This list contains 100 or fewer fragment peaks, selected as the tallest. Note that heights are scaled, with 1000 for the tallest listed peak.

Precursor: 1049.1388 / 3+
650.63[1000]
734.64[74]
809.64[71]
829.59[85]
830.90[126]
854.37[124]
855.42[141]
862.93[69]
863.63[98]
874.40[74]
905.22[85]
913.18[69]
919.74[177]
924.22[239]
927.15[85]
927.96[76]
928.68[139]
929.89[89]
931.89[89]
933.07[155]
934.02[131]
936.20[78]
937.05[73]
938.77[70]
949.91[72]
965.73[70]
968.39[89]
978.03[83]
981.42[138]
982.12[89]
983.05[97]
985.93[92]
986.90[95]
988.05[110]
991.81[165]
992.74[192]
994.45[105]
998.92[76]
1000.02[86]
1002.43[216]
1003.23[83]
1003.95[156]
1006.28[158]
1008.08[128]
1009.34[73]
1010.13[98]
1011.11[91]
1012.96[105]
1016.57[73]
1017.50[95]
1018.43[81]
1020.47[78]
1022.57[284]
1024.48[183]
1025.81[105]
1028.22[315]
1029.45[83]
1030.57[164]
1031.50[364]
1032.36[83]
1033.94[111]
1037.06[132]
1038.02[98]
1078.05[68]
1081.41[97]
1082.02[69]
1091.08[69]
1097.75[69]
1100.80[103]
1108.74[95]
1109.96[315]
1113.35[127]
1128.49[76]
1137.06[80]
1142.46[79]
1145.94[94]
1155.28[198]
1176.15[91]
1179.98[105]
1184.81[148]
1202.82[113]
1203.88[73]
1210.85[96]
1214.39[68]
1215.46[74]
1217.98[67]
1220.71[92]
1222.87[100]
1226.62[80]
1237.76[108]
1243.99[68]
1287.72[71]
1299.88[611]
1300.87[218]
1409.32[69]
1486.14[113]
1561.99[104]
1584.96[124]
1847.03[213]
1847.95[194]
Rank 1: LGLSIDDDVGAGADADVDM(+15.99)PPLEEGADAEGSK
How sure: fairly high
Runners-up: none in contention
Chemical formula: C129H205N33O56S | Matched intensity: 28%
Explained peaks:
863.63	y9
992.74	y10
1202.82	y12
1561.99	y15
1081.41	y22(2+)
1109.96	y23(2+)
829.59	b8
928.68	b9
1184.81	b13
1584.96	b17
1142.46	b23(2+)
650.63	y13(2+) or b14(2+)
924.22	y18(2+) or b19(2+)
1299.88	y13 or b14
1847.03	y18 or b19
1203.88	y12 iso1

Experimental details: Organism(s): Selaginella moellendorffii. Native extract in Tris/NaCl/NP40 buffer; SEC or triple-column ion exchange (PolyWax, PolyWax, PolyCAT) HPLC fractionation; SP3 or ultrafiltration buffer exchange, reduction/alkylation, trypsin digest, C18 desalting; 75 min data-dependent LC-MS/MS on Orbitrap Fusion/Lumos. Conditions of this sample: run type: fraction series; material: green tissue; extract: native protein extract, size exclusion chromatography; fraction: SEC fraction 12. The peptides come from proteins digested with trypsin. The spectra were recorded on Orbitrap Fusion Lumos. Fragments were measured at unit resolution, so match them within 0.5 m/z.